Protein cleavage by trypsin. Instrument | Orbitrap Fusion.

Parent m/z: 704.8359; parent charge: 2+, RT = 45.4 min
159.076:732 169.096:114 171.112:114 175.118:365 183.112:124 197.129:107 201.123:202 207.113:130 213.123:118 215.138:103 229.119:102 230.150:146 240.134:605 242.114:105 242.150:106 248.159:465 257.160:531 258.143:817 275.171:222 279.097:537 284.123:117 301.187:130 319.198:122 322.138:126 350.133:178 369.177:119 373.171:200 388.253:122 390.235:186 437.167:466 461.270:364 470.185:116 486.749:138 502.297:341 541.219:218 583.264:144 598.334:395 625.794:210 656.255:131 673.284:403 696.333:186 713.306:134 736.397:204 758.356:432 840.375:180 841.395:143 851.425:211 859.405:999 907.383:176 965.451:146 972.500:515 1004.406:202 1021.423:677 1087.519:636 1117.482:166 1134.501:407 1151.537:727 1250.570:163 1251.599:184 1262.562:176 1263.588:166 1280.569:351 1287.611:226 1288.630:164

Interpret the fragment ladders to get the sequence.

Precursor: m/z 704.8359; charge: 2+; neutral mass: 1407.657 Da.

y ladder from the C-terminus, baseline water + proton = 19.018:
y2 248.159: +229.141 = a gap consistent with K + T
y3 319.198: +71.039 = A
y4 390.235: +71.037 = A
y5 461.270: +71.035 = A
y6 598.334: +137.064 = H
y7 758.356: +160.022 = C(+57.02)
y8 859.405: +101.049 = T
y9 972.500: +113.095 = L/I
y10 1087.519: +115.019 = D
y11 1250.570: +163.051 = Y
Step from the final y ion to the whole peptide (MH+): 158.09 = an unresolved gap

b series, N-terminal residue first, counted from a proton (1.007):
b2 159.076: +158.069 = a gap consistent with A + S, or G + T
b3 322.138: +163.062 = Y
b4 437.167: +115.029 = D
b? 1262.562: +825.395 = an unresolved gap
Step from the final b ion to the whole peptide (MH+ - H2O): 128.09 = K

Between the cleavages of b 1262.562 and y 248.159, by the precursor mass: 101.05 = T

Together the steps give {158.069}YDLTC(cam)HAAATK, with each open stretch written as its mass. Any L could be I.

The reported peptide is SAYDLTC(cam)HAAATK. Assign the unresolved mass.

Gap 158.069 -> SA (158.069)
Its calculated mass is 1407.645 Da, and the precursor gives 1407.657.

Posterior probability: 90%
Labelled peaks: y8 = 859.405, b2 = 159.076, y10 = 1087.519, y9 = 972.500, b4 = 437.167, y2 = 248.159, y7 = 758.356, y6 = 598.334, y5 = 461.270, y11++ = 625.794, y4 = 390.235, internal-AYD = 350.133, b12 = 1262.562, y11 = 1250.570, y2-H2O = 230.150, y8-H2O = 841.395, y9++ = 486.749, y3-H2O = 301.187, b3 = 322.138, y3 = 319.198